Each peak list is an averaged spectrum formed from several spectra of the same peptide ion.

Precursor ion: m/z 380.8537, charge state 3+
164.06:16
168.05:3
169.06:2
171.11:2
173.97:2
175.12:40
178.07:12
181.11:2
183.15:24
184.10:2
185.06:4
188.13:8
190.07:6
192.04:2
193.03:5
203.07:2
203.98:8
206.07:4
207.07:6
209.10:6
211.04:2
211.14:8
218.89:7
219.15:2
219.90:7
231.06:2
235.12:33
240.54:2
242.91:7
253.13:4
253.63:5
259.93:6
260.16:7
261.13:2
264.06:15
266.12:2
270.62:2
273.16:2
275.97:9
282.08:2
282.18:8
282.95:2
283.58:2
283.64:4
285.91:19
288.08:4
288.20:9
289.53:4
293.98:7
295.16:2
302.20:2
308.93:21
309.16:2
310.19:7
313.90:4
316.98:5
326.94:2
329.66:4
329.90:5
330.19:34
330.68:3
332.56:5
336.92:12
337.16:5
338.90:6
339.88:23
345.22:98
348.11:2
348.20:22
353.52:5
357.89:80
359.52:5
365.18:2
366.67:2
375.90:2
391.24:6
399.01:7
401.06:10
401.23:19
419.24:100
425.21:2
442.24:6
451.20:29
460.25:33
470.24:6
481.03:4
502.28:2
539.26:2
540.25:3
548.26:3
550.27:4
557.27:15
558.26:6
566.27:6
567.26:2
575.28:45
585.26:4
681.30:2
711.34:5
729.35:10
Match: HPIAM(+15.99)DDGLR (near certain, 99%)
Theoretical neutral mass: 1139.5393 Da
Backbone bonds with an ion: 8 of 9
Order taken from the database: H1-P2
Fragment assignments: y1 +R = 175.12, y2 +L = 288.20, y3 +G = 345.22, y4 +D = 460.25, y5 +D = 575.28, b2 +HP = 235.12, b3 +I = 348.20, b4 +A = 419.24, b5 +M(+15.99) = 566.27, b5++ = 283.64, b6 +D = 681.30, y4-H2O = 442.24, y5-H2O = 557.27, y7-CH4SO = 729.35, b3-H2O = 330.19, b4-H2O = 401.23, b5-CH4SO = 502.28, b5-H2O = 548.26, a4 = 391.24, parent-CH4SO+++ = 359.52, internal GL = 171.11, internal PI-CO = 183.15, internal DD-CO = 203.07, internal PI = 211.14, internal DD = 231.06, internal PIA = 282.18, internal DDG = 288.08

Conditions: Organism of origin: Escherichia coli. Spectra were acquired by HCD fragmentation.